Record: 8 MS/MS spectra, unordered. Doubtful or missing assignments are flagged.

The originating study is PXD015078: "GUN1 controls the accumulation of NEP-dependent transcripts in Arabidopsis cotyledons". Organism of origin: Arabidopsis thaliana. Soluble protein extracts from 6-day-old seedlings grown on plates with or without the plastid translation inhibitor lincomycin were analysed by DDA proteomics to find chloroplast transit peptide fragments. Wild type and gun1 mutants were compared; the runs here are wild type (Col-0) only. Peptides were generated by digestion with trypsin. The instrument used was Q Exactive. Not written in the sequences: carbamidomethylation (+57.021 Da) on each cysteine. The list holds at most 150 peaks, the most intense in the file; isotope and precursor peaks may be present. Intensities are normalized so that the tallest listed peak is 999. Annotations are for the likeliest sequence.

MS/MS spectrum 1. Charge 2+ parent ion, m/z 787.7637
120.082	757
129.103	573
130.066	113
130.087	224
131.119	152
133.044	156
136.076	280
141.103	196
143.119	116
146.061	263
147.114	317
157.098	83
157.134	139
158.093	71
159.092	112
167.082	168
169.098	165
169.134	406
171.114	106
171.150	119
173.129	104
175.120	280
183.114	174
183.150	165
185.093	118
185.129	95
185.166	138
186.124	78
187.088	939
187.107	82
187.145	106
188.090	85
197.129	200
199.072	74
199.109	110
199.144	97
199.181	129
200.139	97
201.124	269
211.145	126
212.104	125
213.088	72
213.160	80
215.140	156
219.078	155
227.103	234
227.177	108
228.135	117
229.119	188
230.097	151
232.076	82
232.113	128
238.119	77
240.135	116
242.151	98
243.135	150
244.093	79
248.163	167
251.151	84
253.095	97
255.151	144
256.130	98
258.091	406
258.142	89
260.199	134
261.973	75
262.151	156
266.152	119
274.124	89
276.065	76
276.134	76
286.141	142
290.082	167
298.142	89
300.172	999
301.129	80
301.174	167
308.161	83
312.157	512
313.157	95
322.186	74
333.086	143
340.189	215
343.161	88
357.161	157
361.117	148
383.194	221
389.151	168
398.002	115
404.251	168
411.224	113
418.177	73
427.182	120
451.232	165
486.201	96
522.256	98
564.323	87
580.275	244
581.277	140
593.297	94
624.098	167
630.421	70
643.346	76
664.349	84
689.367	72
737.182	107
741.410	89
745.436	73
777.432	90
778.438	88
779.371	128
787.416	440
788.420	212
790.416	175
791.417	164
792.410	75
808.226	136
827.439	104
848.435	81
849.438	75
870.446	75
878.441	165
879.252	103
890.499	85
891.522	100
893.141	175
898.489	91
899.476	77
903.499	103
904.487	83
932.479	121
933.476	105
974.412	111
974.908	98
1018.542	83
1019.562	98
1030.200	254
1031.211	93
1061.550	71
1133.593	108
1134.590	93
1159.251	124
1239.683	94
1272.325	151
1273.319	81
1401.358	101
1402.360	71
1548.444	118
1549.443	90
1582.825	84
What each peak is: no ion series assigned
Ranked matches: unassigned

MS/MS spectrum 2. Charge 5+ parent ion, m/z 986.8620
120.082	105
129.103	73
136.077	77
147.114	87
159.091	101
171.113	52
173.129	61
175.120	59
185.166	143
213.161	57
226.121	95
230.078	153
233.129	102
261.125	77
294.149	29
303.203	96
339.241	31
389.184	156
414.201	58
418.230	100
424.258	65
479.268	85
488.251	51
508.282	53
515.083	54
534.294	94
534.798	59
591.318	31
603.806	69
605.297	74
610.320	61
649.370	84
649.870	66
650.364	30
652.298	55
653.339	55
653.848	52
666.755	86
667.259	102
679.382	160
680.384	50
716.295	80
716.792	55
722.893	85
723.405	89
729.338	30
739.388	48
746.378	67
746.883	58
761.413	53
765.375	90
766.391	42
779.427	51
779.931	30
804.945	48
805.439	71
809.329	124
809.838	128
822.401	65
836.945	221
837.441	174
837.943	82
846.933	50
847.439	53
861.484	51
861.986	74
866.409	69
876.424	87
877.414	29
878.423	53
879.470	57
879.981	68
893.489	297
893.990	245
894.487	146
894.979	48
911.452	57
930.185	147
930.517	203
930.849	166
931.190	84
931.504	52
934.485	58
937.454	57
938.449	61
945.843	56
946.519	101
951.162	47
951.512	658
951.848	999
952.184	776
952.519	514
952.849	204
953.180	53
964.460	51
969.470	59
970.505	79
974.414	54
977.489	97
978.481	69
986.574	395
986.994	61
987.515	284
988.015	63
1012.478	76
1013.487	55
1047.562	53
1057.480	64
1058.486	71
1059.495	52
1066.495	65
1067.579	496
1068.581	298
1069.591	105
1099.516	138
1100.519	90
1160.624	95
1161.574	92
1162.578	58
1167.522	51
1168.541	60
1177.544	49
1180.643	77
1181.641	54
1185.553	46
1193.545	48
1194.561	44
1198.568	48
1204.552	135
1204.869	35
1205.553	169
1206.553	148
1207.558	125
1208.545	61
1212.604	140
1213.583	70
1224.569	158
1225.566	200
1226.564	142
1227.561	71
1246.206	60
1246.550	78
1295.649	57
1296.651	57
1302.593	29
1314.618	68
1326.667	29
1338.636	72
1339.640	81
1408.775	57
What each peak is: no ion series assigned
Ranked matches: none found

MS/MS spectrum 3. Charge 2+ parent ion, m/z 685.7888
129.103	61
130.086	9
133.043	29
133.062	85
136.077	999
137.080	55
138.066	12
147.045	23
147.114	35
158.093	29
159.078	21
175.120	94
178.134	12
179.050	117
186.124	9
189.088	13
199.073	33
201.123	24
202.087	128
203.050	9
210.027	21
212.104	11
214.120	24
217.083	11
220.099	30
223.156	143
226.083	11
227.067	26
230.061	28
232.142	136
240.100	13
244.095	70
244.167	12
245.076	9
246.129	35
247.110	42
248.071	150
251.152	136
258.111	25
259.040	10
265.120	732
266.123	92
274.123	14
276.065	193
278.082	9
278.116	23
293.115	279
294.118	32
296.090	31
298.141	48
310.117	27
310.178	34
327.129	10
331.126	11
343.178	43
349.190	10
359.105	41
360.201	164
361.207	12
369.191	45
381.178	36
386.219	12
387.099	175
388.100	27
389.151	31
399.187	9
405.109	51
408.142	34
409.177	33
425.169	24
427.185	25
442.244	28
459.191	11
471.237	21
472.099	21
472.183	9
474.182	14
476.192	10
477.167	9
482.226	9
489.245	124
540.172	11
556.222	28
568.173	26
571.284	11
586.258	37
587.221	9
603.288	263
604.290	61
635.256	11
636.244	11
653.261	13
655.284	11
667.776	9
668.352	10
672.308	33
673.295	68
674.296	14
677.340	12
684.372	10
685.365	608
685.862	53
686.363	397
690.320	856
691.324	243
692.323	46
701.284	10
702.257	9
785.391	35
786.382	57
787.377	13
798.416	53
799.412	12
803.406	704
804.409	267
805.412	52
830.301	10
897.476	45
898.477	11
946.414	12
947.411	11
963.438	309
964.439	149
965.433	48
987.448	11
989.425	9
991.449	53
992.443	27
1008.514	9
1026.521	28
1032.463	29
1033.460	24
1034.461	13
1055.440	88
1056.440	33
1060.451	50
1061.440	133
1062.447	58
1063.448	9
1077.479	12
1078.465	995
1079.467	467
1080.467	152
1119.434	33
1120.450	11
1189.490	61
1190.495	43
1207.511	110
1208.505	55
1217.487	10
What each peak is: no ion series assigned
Ranked matches: not identified

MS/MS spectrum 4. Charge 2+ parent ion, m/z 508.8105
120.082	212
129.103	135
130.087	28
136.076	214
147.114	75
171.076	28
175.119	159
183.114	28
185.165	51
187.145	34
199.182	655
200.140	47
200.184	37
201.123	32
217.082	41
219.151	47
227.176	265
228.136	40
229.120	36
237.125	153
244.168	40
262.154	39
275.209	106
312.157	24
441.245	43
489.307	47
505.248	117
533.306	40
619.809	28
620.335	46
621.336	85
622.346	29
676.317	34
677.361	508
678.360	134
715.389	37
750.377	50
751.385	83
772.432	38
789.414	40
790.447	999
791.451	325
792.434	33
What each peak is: 790.447 = y8, 199.182 = a2, 677.361 = y7, 791.451 = y8 isotope, 227.176 = b2, 175.119 = y1, 678.360 = y7 isotope, 620.335 = y6, 533.306 = y5, 772.432 = y8-H2O, 200.184 = a2 isotope, 201.123 = int(SI), 183.114 = int(SI-H2O)
Ranked matches:
1. LILGSSSIAR [90%]
Modifications: none | Share of listed intensity explained: 62%

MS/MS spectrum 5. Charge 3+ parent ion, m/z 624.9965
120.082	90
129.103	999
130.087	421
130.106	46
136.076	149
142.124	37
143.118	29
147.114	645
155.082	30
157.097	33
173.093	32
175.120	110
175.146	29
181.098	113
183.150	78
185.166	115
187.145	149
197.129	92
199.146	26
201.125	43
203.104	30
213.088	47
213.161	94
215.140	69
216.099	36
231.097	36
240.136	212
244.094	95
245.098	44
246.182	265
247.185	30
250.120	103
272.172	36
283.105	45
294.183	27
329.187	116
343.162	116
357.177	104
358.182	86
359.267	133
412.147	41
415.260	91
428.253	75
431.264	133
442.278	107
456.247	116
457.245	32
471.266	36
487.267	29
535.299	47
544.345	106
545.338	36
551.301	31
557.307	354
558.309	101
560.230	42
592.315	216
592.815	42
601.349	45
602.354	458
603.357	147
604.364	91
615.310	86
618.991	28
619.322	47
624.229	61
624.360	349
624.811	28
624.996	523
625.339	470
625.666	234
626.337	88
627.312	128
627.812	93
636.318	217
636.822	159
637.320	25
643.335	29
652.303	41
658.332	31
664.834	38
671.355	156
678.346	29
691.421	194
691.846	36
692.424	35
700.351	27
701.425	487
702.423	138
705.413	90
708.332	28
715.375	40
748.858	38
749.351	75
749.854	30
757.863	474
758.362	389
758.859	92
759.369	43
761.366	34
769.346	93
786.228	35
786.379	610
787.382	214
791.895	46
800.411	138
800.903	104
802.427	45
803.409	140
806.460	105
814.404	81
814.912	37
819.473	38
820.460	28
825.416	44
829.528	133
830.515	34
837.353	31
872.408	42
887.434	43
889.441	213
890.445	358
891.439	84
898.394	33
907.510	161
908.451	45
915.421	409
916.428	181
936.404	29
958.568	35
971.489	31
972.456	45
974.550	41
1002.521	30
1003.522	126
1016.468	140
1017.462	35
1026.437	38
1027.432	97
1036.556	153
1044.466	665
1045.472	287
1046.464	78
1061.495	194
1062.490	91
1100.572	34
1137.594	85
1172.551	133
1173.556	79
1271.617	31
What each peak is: no ion series assigned
Ranked matches: no peptide assigned

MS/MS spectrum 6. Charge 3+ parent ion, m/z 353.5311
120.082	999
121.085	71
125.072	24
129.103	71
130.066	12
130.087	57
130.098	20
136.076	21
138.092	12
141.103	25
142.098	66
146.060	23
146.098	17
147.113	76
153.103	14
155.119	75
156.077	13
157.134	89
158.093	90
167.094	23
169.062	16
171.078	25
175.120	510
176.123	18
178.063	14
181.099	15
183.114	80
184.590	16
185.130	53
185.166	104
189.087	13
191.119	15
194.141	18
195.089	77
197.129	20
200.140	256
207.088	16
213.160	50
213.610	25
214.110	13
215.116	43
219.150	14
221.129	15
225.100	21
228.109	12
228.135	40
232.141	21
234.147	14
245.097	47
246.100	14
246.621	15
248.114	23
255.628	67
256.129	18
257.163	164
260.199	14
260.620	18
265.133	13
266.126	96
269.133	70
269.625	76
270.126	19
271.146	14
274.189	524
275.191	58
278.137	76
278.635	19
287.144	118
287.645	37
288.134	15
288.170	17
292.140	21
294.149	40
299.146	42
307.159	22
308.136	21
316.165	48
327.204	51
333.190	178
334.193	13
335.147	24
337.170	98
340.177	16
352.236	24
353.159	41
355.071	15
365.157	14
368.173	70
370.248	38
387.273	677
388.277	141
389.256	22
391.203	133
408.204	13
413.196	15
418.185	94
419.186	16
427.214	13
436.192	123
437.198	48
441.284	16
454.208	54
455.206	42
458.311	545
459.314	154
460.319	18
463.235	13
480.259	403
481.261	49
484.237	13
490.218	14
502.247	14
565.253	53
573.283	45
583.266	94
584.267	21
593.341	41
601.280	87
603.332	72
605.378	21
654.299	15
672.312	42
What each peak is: 120.082 = imm. F, 387.273 = y3, 458.311 = y4, 274.189 = y2, 175.120 = y1, 257.163 = y2-NH3, 459.314 = y4 isotope, 388.277 = y3 isotope, 436.192 = b5-H2O, 185.166 = int(LV-CO), 266.126 = b3, 583.266 = b6-H2O, 158.093 = y1-NH3, 157.134 = int(AL-CO), 601.280 = b6, 195.089 = int(GH), 121.085 = imm. F isotope, 275.191 = y2 isotope, 454.208 = b5, 185.130 = int(AL), 213.160 = int(LV), 437.198 = b5-H2O isotope, 573.283 = a6, 672.312 = b7, 370.248 = y3-NH3, 171.078 = int(ST-H2O), 335.147 = b4-H2O, 167.094 = int(GH-CO), 248.114 = b3-H2O, 292.140 = b6-H2O++, 225.100 = int(HS), 584.267 = b6-H2O isotope, 605.378 = y5, 460.319 = y4 2nd isotope, 194.141 = y3++, 176.123 = y1 isotope, 441.284 = y4-NH3, 207.088 = int(HS-H2O), 654.299 = b7-H2O, 189.087 = int(ST)
Ranked matches:
1. AGHSTFALVR [90%]
Modifications: none | Share of listed intensity explained: 60%

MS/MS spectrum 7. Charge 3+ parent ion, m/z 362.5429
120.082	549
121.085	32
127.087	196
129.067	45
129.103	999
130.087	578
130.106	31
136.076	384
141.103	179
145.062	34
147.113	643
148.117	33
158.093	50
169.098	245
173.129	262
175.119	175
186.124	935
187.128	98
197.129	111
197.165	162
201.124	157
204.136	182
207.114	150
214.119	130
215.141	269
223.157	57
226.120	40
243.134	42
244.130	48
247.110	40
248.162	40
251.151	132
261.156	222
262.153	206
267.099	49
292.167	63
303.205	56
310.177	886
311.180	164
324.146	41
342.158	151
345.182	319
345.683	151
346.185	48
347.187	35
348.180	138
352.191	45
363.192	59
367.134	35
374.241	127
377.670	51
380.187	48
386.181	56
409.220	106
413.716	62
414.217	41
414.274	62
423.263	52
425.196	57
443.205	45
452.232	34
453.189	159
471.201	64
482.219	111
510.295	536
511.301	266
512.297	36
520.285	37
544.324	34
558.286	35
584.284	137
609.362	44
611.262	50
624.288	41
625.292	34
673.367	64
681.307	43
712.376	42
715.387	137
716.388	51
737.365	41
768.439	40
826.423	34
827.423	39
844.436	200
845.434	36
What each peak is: 129.103 = y1-H2O, 147.113 = y1, 130.087 = y1-NH3, 120.082 = imm. F, 261.156 = y2, 844.436 = y7, 342.158 = int(GFH), 348.180 = b6-NH3++, 715.387 = y6, 374.241 = y3, 471.201 = int(EGFH), 413.716 = y7-H2O++, 716.388 = y6 isotope, 244.130 = y2-NH3, 712.376 = b6, 414.217 = y7-H2O++ isotope, 845.434 = y7 isotope, 558.286 = b5-NH3, 826.423 = y7-H2O, 148.117 = y1 isotope, 121.085 = imm. F isotope, 130.106 = y1-H2O isotope
Ranked matches:
1. KIEGFHINK [80%]
2. none of these [20%]

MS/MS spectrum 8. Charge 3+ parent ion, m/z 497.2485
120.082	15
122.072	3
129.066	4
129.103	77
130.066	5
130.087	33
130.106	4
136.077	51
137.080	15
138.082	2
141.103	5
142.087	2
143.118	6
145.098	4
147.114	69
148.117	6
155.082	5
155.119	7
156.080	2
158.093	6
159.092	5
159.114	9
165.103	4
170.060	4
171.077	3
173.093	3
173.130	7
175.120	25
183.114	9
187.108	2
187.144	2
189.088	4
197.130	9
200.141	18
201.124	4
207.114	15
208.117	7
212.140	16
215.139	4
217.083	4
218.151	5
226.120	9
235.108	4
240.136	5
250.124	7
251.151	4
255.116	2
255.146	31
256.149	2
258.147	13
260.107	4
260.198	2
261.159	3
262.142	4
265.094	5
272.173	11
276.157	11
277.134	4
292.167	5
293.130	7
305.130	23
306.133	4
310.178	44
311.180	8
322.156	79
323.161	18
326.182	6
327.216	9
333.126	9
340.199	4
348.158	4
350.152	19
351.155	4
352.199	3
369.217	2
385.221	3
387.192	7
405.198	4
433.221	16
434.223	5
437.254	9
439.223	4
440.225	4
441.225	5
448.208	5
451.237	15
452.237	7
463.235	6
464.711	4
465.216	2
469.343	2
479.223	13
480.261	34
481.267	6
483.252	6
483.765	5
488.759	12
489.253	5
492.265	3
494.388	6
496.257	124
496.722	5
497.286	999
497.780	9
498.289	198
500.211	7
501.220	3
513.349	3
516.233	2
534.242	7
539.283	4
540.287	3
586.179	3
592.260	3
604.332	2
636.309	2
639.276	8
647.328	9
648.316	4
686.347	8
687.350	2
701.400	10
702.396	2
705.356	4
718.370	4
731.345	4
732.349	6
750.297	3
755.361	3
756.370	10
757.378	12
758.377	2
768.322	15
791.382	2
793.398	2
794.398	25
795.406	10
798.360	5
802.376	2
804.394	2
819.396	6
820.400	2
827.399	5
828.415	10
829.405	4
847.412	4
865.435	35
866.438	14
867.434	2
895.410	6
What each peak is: no ion series assigned
Ranked matches: no confident match